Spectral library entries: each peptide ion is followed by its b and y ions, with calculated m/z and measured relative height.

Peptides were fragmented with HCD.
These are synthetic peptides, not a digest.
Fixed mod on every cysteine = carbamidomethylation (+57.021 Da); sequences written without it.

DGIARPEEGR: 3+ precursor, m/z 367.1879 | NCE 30
peak_mz = 173.056; intensity = 329; label = b2
peak_mz = 175.119; intensity = 540; label = y1
peak_mz = 232.140; intensity = 941; label = y2
peak_mz = 286.140; intensity = 118; label = b3
peak_mz = 294.143; intensity = 834; label = y5++
peak_mz = 361.183; intensity = 502; label = y3
peak_mz = 372.193; intensity = 634; label = y6++
peak_mz = 407.712; intensity = 10000; label = y7++
peak_mz = 464.254; intensity = 1750; label = y8++
peak_mz = 490.226; intensity = 190; label = y4
peak_mz = 492.765; intensity = 1207; label = y9++
peak_mz = 587.278; intensity = 2275; label = y5

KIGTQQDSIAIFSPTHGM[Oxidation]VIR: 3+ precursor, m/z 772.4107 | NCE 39
peak_mz = 175.119; intensity = 10000; label = y1
peak_mz = 242.186; intensity = 568; label = b2
peak_mz = 288.203; intensity = 1902; label = y2
peak_mz = 364.697; intensity = 1623; label = y6++
peak_mz = 387.271; intensity = 413; label = y3
peak_mz = 415.221; intensity = 525; label = y7++
peak_mz = 429.719; intensity = 620; label = b8++
peak_mz = 463.747; intensity = 1206; label = y8++
peak_mz = 507.263; intensity = 455; label = y9++
peak_mz = 528.314; intensity = 1173; label = b5
peak_mz = 591.328; intensity = 1456; label = y5
peak_mz = 728.387; intensity = 1171; label = y6
peak_mz = 771.400; intensity = 1254; label = b7
peak_mz = 829.435; intensity = 574; label = y7
peak_mz = 830.430; intensity = 498; label = y15++
peak_mz = 858.432; intensity = 2514; label = b8
peak_mz = 926.488; intensity = 1872; label = y8
peak_mz = 971.516; intensity = 1272; label = b9
peak_mz = 1013.520; intensity = 945; label = y9
peak_mz = 1042.553; intensity = 2793; label = b10
peak_mz = 1160.588; intensity = 1076; label = y10

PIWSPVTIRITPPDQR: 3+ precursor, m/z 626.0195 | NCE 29
peak_mz = 175.119; intensity = 247; label = y1
peak_mz = 211.144; intensity = 1598; label = b2
peak_mz = 303.178; intensity = 2115; label = y2
peak_mz = 397.223; intensity = 392; label = b3
peak_mz = 484.255; intensity = 309; label = b4
peak_mz = 548.317; intensity = 52; label = y9++
peak_mz = 612.310; intensity = 201; label = y5
peak_mz = 648.375; intensity = 83; label = y11++
peak_mz = 680.377; intensity = 64; label = b6
peak_mz = 696.902; intensity = 2013; label = y12++
peak_mz = 740.418; intensity = 2527; label = y13++
peak_mz = 787.440; intensity = 139; label = b14++
peak_mz = 826.442; intensity = 69; label = y7
peak_mz = 833.457; intensity = 10000; label = y14++
peak_mz = 889.999; intensity = 1078; label = y15++
peak_mz = 982.543; intensity = 55; label = y8

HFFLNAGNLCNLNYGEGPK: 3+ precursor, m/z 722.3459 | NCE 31
peak_mz = 147.113; intensity = 1595; label = y1
peak_mz = 244.166; intensity = 1411; label = y2
peak_mz = 285.135; intensity = 2844; label = b2
peak_mz = 301.187; intensity = 5366; label = y3
peak_mz = 330.169; intensity = 946; label = b5++
peak_mz = 365.687; intensity = 2277; label = b6++
peak_mz = 394.198; intensity = 1313; label = b7++
peak_mz = 430.230; intensity = 1099; label = y4
peak_mz = 432.203; intensity = 2399; label = b3
peak_mz = 451.219; intensity = 1023; label = b8++
peak_mz = 487.251; intensity = 4490; label = y5
peak_mz = 507.761; intensity = 4255; label = b9++
peak_mz = 545.287; intensity = 2214; label = b4
peak_mz = 576.261; intensity = 1028; label = y10++
peak_mz = 632.803; intensity = 369; label = y11++
peak_mz = 650.314; intensity = 4189; label = y6
peak_mz = 659.330; intensity = 5913; label = b5
peak_mz = 701.340; intensity = 1503; label = b12++
peak_mz = 730.367; intensity = 3936; label = b6
peak_mz = 764.357; intensity = 9023; label = y7
peak_mz = 787.389; intensity = 3748; label = b7
peak_mz = 877.441; intensity = 4612; label = y8
peak_mz = 901.432; intensity = 10000; label = b8
peak_mz = 991.484; intensity = 6895; label = y9
peak_mz = 1014.516; intensity = 3235; label = b9
peak_mz = 1151.515; intensity = 6626; label = y10
peak_mz = 1174.546; intensity = 574; label = b10
peak_mz = 1264.599; intensity = 632; label = y11
peak_mz = 1288.589; intensity = 881; label = b11

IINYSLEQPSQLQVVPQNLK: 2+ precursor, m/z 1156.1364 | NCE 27
peak_mz = 147.113; intensity = 65; label = y1
peak_mz = 227.175; intensity = 232; label = b2
peak_mz = 260.197; intensity = 79; label = y2
peak_mz = 341.218; intensity = 986; label = b3
peak_mz = 374.240; intensity = 402; label = y3
peak_mz = 502.298; intensity = 152; label = y4
peak_mz = 504.282; intensity = 452; label = b4
peak_mz = 591.314; intensity = 598; label = b5
peak_mz = 599.351; intensity = 10000; label = y5
peak_mz = 675.891; intensity = 81; label = y12++
peak_mz = 698.420; intensity = 1672; label = y6
peak_mz = 704.398; intensity = 336; label = b6
peak_mz = 739.920; intensity = 67; label = y13++
peak_mz = 797.488; intensity = 463; label = y7
peak_mz = 833.440; intensity = 687; label = b7
peak_mz = 925.547; intensity = 429; label = y8
peak_mz = 961.499; intensity = 956; label = b8
peak_mz = 1038.631; intensity = 379; label = y9
peak_mz = 1058.552; intensity = 62; label = b9
peak_mz = 1145.584; intensity = 62; label = b10
peak_mz = 1166.689; intensity = 117; label = y10
peak_mz = 1253.721; intensity = 154; label = y11
peak_mz = 1273.642; intensity = 156; label = b11
peak_mz = 1350.774; intensity = 3713; label = y12
peak_mz = 1386.726; intensity = 260; label = b12
peak_mz = 1478.833; intensity = 616; label = y13
peak_mz = 1514.785; intensity = 77; label = b13
peak_mz = 1607.875; intensity = 530; label = y14
peak_mz = 1613.853; intensity = 154; label = b14
peak_mz = 1712.922; intensity = 173; label = b15
peak_mz = 1720.959; intensity = 150; label = y15
peak_mz = 1807.991; intensity = 145; label = y16
peak_mz = 1809.974; intensity = 67; label = b16

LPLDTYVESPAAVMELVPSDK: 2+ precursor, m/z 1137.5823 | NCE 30
peak_mz = 211.144; intensity = 1284; label = b2
peak_mz = 324.228; intensity = 503; label = b3
peak_mz = 439.255; intensity = 1584; label = b4
peak_mz = 446.225; intensity = 10000; label = y4
peak_mz = 540.303; intensity = 1094; label = b5
peak_mz = 545.293; intensity = 1229; label = y5
peak_mz = 658.377; intensity = 539; label = y6
peak_mz = 703.366; intensity = 1180; label = b6
peak_mz = 787.420; intensity = 685; label = y7
peak_mz = 802.435; intensity = 1210; label = b7
peak_mz = 918.458; intensity = 981; label = y17++
peak_mz = 918.460; intensity = 981; label = y8
peak_mz = 931.477; intensity = 2224; label = b8
peak_mz = 1018.509; intensity = 840; label = b9
peak_mz = 1256.656; intensity = 2612; label = y12
peak_mz = 1257.636; intensity = 1431; label = b12
peak_mz = 1343.688; intensity = 2200; label = y13
peak_mz = 1356.705; intensity = 939; label = b13
peak_mz = 1472.730; intensity = 2830; label = y14
peak_mz = 1571.799; intensity = 1565; label = y15
peak_mz = 1616.788; intensity = 478; label = b15
peak_mz = 1734.862; intensity = 681; label = y16

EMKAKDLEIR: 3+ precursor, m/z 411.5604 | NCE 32
peak_mz = 175.119; intensity = 5601; label = y1
peak_mz = 261.090; intensity = 96; label = b2
peak_mz = 265.668; intensity = 303; label = y4++
peak_mz = 288.203; intensity = 10000; label = y2
peak_mz = 323.182; intensity = 127; label = y5++
peak_mz = 387.229; intensity = 1144; label = y6++
peak_mz = 417.246; intensity = 9038; label = y3
peak_mz = 422.748; intensity = 1394; label = y7++
peak_mz = 486.795; intensity = 2576; label = y8++
peak_mz = 530.330; intensity = 6055; label = y4
peak_mz = 552.316; intensity = 487; label = y9++
peak_mz = 588.317; intensity = 182; label = b5
peak_mz = 645.357; intensity = 6162; label = y5
peak_mz = 773.452; intensity = 1267; label = y6
peak_mz = 844.489; intensity = 1969; label = y7
peak_mz = 972.584; intensity = 126; label = y8

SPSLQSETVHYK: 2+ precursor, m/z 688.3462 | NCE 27
peak_mz = 147.113; intensity = 1327; label = y1
peak_mz = 185.092; intensity = 4197; label = b2
peak_mz = 272.124; intensity = 3701; label = b3
peak_mz = 310.176; intensity = 3979; label = y2
peak_mz = 385.208; intensity = 2158; label = b4
peak_mz = 447.235; intensity = 4426; label = y3
peak_mz = 496.246; intensity = 873; label = y8++
peak_mz = 513.267; intensity = 3115; label = b5
peak_mz = 533.762; intensity = 2000; label = b10++
peak_mz = 546.303; intensity = 1049; label = y4
peak_mz = 552.788; intensity = 991; label = y9++
peak_mz = 596.304; intensity = 3345; label = y10++
peak_mz = 600.299; intensity = 679; label = b6
peak_mz = 615.293; intensity = 1395; label = b11++
peak_mz = 644.830; intensity = 5928; label = y11++
peak_mz = 647.351; intensity = 2069; label = y5
peak_mz = 729.341; intensity = 512; label = b7
peak_mz = 776.394; intensity = 2178; label = y6
peak_mz = 830.389; intensity = 309; label = b8
peak_mz = 863.426; intensity = 10000; label = y7
peak_mz = 929.457; intensity = 747; label = b9
peak_mz = 991.484; intensity = 8467; label = y8
peak_mz = 1066.516; intensity = 2012; label = b10
peak_mz = 1104.568; intensity = 2693; label = y9
peak_mz = 1191.600; intensity = 4551; label = y10
peak_mz = 1229.580; intensity = 830; label = b11

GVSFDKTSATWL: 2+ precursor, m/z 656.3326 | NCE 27
peak_mz = 132.102; intensity = 1429; label = y1
peak_mz = 157.097; intensity = 1986; label = b2
peak_mz = 244.129; intensity = 1407; label = b3
peak_mz = 318.181; intensity = 5054; label = y2
peak_mz = 391.198; intensity = 158; label = b4
peak_mz = 419.229; intensity = 759; label = y3
peak_mz = 447.222; intensity = 147; label = b9++
peak_mz = 490.266; intensity = 189; label = y4
peak_mz = 497.746; intensity = 376; label = b10++
peak_mz = 506.225; intensity = 430; label = b5
peak_mz = 577.298; intensity = 504; label = y5
peak_mz = 578.288; intensity = 123; label = y10++
peak_mz = 590.785; intensity = 318; label = b11++
peak_mz = 634.320; intensity = 703; label = b6
peak_mz = 678.346; intensity = 107; label = y6
peak_mz = 735.367; intensity = 760; label = b7
peak_mz = 806.441; intensity = 603; label = y7
peak_mz = 822.399; intensity = 577; label = b8
peak_mz = 893.436; intensity = 2329; label = b9
peak_mz = 921.468; intensity = 1738; label = y8
peak_mz = 994.484; intensity = 10000; label = b10
peak_mz = 1068.536; intensity = 1356; label = y9
peak_mz = 1155.568; intensity = 2944; label = y10
peak_mz = 1180.563; intensity = 1301; label = b11

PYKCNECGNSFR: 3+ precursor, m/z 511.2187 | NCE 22
peak_mz = 175.119; intensity = 584; label = y1
peak_mz = 261.123; intensity = 837; label = b2
peak_mz = 322.187; intensity = 360; label = y2
peak_mz = 370.661; intensity = 560; label = y6++
peak_mz = 396.671; intensity = 1970; label = b6++
peak_mz = 409.219; intensity = 838; label = y3
peak_mz = 435.182; intensity = 433; label = y7++
peak_mz = 476.686; intensity = 2037; label = b7++
peak_mz = 523.262; intensity = 541; label = y4
peak_mz = 572.219; intensity = 392; label = y9++
peak_mz = 580.284; intensity = 4587; label = y5
peak_mz = 636.266; intensity = 6431; label = y10++
peak_mz = 663.292; intensity = 408; label = b5
peak_mz = 717.798; intensity = 10000; label = y11++
peak_mz = 740.314; intensity = 3057; label = y6
peak_mz = 792.334; intensity = 473; label = b6
peak_mz = 869.357; intensity = 301; label = y7